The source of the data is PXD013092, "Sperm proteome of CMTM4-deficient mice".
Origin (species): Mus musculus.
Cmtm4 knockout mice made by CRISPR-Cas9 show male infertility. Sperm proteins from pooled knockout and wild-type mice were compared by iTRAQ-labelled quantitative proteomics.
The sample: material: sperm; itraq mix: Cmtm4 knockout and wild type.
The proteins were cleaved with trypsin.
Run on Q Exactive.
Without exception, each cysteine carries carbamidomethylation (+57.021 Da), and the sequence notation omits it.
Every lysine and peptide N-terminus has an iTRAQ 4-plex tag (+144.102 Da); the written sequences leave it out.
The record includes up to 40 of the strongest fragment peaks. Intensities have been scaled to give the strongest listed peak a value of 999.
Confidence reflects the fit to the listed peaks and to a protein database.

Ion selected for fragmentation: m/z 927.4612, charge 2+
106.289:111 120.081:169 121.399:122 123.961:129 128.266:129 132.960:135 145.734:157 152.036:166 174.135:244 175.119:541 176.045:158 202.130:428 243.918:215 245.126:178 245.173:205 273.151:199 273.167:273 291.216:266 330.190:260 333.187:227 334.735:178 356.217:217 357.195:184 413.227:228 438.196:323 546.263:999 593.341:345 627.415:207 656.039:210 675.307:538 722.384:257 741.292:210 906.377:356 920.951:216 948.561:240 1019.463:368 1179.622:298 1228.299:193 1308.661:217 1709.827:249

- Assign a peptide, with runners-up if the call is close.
  GAGTDEACLIEIFASR
Posterior probability: 0.99

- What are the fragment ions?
  - 175.12: y1
- 333.19: y3
- 593.34: y5
- 722.38: y6
- 948.56: y8
- 1179.62: y10
- 1308.66: y11
- 202.13: b1
- 273.17: b2
- 330.19: b3
- 546.26: b5
- 675.31: b6
- 906.38: b8
- 1019.46: b9
- 245.13: y2-NH3
- 413.23: b4-H2O
- 174.14: a1
- 245.17: a2
- 356.22: internal LIE
- 120.08: imm. F

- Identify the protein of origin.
  Annexin A11 (Anxa11, P97384), residues 285 to 300.